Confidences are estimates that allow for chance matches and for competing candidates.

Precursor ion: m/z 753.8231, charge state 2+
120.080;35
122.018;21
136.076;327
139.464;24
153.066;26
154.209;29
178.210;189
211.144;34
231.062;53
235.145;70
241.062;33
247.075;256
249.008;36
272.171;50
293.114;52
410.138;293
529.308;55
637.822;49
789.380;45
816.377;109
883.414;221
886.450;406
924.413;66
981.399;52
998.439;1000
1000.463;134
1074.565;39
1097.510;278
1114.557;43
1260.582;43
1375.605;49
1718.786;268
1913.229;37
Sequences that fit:
1) MDYVN[Deamidated]EGMFFPR: 0.99
Molecular formula: C68H95N15O20S2
Theoretical neutral mass: 1505.6319 Da
Matched intensity: 58%
Organism: Trichoplusia ni
Neutral mass: 1505.632 Da
Peak annotations: 120.080 -> immonium F, 136.076 -> immonium Y, 247.075 -> b(2), 272.171 -> y(2), 410.138 -> b(3), 883.414 -> y(7), 998.439 -> y(8), 1097.510 -> y(9), 1260.582 -> y(10), 1375.605 -> y(11)

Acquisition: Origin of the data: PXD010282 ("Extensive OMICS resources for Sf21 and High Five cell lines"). Species listed for the study: Spodoptera frugiperda and Trichoplusia ni. Sample details: strain: High Five; material: cells; extract: tryptic peptides, high pH reversed-phase prefractionated; method: MaxQuant Andromeda peak list, HCD FTMS. Protein digestion was performed with trypsin. Note that fragments of known charge are reported as if singly charged.